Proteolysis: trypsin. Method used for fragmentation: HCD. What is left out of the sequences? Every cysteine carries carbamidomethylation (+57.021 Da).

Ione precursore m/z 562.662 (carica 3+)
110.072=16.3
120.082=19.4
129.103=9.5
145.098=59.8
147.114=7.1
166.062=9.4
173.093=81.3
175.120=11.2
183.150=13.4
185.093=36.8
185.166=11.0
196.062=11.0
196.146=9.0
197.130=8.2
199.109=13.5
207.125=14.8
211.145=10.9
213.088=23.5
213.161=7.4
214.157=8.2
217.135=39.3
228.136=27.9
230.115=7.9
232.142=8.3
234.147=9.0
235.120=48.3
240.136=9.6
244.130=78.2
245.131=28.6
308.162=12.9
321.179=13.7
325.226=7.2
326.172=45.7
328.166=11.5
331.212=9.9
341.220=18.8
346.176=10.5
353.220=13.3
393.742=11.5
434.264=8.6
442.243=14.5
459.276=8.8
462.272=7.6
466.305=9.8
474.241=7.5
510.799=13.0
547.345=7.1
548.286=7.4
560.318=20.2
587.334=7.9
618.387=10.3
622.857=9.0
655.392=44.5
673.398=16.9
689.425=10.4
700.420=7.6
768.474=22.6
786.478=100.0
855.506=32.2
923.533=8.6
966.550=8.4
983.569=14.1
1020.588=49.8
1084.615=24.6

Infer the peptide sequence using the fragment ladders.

The 3+ precursor at m/z 562.662 corresponds to a neutral mass of 1684.964 Da.

For the y series, read from the C-terminus and start from water plus a proton (19.018):
y1 147.114: +128.096 = K
y2 234.147: +87.033 = S
y3 321.179: +87.032 = S
y4 434.264: +113.085 = L/I
y5 547.345: +113.081 = L/I
y6 618.387: +71.042 = A
y7 689.425: +71.038 = A
y8 786.478: +97.053 = P
y9 923.533: +137.055 = H
y10 1020.588: +97.055 = P
From the last y ion up to MH+: 665.38 = a gap (residues unknown)

b series (read from the N-terminus; start 1.007, a proton):
b2 213.088: +212.081 = a gap that fits D + P (order open)
b3 326.172: +113.084 = L/I

Across the two ladders, b 326.172 to the complement of y 1020.588: 340.22 = a gap (residues unknown)

Partial sequence: {212.081}L{340.22}PHPAALLSSK. Any L could be I.

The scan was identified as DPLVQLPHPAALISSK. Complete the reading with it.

DP weighs 212.080, for the gap of 212.081.
VQL weighs 340.211, for the gap of 340.22.
Peptide mass: 1684.951 Da (calculated).

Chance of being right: 99%
Ions assigned: {"110.07": "imm H", "129.10": "y1-H2O", "147.11": "y1", "185.09": "a2", "213.09": "b2", "234.15": "y2", "240.14": "internal PAA", "308.16": "b3-H2O", "321.18": "y3", "326.17": "b3", "341.22": "internal LVQ", "353.22": "internal PAAL", "393.74": "y8^2", "434.26": "y4", "442.24": "b8-NH3^2", "462.27": "y9^2", "466.31": "internal PAALI", "510.80": "y10^2", "547.35": "y5", "587.33": "internal PHPAAL", "618.39": "y6", "622.86": "y12-NH3^2", "689.43": "y7", "768.47": "y8-H2O", "786.48": "y8", "923.53": "y9", "1020.59": "y10"}